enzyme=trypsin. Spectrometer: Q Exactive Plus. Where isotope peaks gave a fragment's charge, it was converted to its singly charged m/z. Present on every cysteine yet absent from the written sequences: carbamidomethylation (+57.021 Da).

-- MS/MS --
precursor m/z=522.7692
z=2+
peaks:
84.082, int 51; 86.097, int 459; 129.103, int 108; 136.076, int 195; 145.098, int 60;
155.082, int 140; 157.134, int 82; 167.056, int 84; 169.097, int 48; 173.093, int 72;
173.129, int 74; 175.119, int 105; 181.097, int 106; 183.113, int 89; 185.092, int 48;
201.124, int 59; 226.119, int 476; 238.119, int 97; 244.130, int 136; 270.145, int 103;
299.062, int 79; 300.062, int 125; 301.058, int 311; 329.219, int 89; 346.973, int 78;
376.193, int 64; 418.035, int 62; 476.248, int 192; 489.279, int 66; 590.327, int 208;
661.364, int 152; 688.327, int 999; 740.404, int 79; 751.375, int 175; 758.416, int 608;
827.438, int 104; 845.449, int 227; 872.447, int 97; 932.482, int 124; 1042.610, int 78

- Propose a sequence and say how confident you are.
  1. ATAIPDATER	99%

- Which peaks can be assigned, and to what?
  imm L/I 86.097, a2 145.098, b2-H2O 155.082, b2 173.093, y1 175.119, b3-H2O 226.119, b3 244.130, y4 476.248, y6 688.327, y8 872.447

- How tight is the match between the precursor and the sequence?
  The theoretical value, m/z 522.7696, yields a relative error of -0.9 ppm.

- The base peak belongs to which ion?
  The identity of the m/z 688.327 peak is y6: the last 6 residues (PDATER), charge 1+.